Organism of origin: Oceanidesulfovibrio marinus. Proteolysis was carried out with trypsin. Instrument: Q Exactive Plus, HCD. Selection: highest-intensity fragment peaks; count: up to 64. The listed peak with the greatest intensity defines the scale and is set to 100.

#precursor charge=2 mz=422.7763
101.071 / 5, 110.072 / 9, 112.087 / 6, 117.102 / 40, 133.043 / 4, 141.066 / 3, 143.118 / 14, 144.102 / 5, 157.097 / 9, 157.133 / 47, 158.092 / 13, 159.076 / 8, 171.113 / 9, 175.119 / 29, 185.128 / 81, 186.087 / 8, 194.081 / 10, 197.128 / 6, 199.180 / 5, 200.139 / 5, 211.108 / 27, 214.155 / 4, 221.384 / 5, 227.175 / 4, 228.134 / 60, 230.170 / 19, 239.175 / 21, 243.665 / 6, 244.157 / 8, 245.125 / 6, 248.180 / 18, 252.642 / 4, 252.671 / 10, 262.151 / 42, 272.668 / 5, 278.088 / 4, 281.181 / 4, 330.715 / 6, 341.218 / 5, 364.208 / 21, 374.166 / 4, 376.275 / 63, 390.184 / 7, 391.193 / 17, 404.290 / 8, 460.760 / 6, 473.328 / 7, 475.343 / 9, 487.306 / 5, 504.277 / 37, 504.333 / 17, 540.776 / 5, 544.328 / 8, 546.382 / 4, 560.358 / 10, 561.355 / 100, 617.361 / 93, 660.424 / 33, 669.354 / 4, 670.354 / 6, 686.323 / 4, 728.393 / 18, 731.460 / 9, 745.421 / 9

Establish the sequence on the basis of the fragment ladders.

The precursor at m/z 422.7763, charge 2+, has a neutral mass of 843.538 Da.

y ions in order from the C-terminus, measured from water plus a proton (19.018):
y1 376.275: +357.257 = K(+229.16)
y? 504.333: +128.058 = a gap, perhaps Q, or A + G
y? 561.355: +57.022 = G
y? 731.460: +170.105 = a gap, perhaps A + V, or G + L/I
Step from the last y ion to MH+: 113.09 = L/I

b ions read from the N-terminal end; the starting point is a proton (1.007):
b2 227.175: +226.168 = a mass that would fit L/I + L/I
b? 341.218: +114.043 = a mass that would fit N, or G + G
Interval from the last b ion to the full peptide (MH+ less H2O): 485.32 = a gap, perhaps K(+229.16) + Q

The complement of y 731.460 lies 113.08 from b 227.175: L/I
The complement of y 561.355 lies 57.02 from b 227.175: G

Putting the steps together: LLGG(128.058 Da)K(+229.16). This is not a full sequence. Each L may be isoleucine.

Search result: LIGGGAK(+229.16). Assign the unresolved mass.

GA accounts for the 128.058 gap (calc. 128.059).
The peptide's calculated mass is 843.538 Da.

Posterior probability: 95%
Fragment annotation:
376.275 y1
504.333 y3
561.355 y4
281.181 y4^2+
731.460 y6
227.175 b2
341.218 b4
487.306 y3-17
544.328 y4-17
272.668 y4-17^2+
199.180 a2
186.087 internal GGA
228.134 internal IGG
230.170 cleaved tag